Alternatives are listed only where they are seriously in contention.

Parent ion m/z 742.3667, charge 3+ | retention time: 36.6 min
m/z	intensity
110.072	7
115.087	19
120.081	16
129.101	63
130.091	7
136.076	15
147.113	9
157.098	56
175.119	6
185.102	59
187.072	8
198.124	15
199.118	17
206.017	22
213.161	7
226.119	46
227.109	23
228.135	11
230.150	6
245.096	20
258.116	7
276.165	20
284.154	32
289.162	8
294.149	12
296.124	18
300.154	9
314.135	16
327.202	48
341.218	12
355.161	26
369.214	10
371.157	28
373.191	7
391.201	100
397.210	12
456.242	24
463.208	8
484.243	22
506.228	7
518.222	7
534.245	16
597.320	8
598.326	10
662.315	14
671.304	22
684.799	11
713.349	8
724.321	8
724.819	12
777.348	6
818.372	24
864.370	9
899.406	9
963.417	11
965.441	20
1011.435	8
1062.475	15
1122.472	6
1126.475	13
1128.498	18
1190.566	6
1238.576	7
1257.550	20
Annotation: 147.113 = y1 | 294.149 = y2 | 391.201 = y3 | 506.228 = y4 | 662.315 = y6 | 777.348 = y7 | 963.417 = y9 | 1126.475 = y10 | 314.135 = b3 | 371.157 = b4 | 484.243 = b5 | 597.320 = b6 | 129.101 = y1-H2O | 230.150 = y2-CH4SO | 327.202 = y3-CH4SO | 373.191 = y3-H2O | 713.349 = y7-CH4SO | 899.406 = y9-CH4SO | 1062.475 = y10-CH4SO | 1190.566 = y11-CH4SO | 296.124 = b3-H2O | 157.098 = a2 | 456.242 = a5 | 300.154 = int(EGI) | 341.218 = int(IVQ) | 397.210 = int(PEGI) | 120.081 = immonium F | 136.076 = immonium Y
Best hit: SPEGIIVQFKYGEDGVDPM[Oxidation]K 99%
PTMs: oxidation on M19
Formula: C99H153N23O33S
Precursor error: +2.7 ppm
Matched intensity: 50%
Bonds covered: 12 of 19
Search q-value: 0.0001
Observed mass: 2224.078 Da

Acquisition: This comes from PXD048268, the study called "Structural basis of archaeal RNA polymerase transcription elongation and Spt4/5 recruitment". Species sampled: Pyrococcus furiosus. Sample conditions: material: His-tag affinity eluate from cell lysate; genotype: His-tagged rpoD (RNA polymerase subunit D); treatment: pulldown bait: His-tagged RNA polymerase; time: 12 hours growth; medium: half-strength SME with yeast extract, peptone, pyruvate; setting: 95 °C, anaerobic. Proteolysis was carried out with trypsin. Acquired on Q Exactive HF.